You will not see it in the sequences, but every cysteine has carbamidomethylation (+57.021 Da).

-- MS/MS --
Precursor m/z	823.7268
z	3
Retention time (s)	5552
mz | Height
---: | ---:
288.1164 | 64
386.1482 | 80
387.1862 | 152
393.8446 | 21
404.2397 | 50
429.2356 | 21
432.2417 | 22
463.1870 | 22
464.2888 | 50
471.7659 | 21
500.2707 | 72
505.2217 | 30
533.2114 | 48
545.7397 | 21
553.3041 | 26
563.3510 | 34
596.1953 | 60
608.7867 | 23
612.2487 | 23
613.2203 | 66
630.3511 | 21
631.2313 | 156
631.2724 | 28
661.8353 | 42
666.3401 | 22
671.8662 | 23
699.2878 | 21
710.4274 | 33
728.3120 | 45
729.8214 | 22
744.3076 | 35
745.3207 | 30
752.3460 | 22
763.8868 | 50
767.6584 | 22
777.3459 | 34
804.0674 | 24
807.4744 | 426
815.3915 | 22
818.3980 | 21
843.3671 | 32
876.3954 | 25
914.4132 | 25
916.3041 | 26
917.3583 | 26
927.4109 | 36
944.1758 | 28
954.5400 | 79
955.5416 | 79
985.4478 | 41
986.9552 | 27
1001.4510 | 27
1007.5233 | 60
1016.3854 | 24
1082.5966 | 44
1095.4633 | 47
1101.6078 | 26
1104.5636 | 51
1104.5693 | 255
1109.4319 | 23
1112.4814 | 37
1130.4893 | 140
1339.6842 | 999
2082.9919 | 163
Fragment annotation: 464.2888 [y4+], 563.3510 [y5+ +V], 710.4274 [y6+ +F], 807.4744 [y7+ +P], 404.2397 [y7++], 954.5400 [y8+ +F], 1082.5966 [y9+ +Q], 1339.6842 [y11+ +PC], 985.4478 [y18++], 2082.9919 [y19+ +I], 288.1164 [b3+ +DTA], 387.1862 [b4+ +V], 500.2707 [b5+ +I], 815.3915 [b9+], 1001.4510 [b11+ +EG], 1130.4893 [b12+ +E], 661.8353 [y11-NH3++], 927.4109 [b10-NH3+], 1112.4814 [b12-H2O+], 386.1482 [internal PCQ], 955.5416 [y8+ isotope]
Proposed peptide: DTAVIGGNSEGEPCQFPFVFLGK (high)
Modified residues: only the fixed ones | Molecular formula: C111H165N27O35S | Calculated monoisotopic mass: 2468.1682 Da | Bonds covered: 12 of 22 | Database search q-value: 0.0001 | Neutral mass: 2468.159 Da

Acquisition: Protease used: trypsin. Analysis was carried out on timsTOF Pro.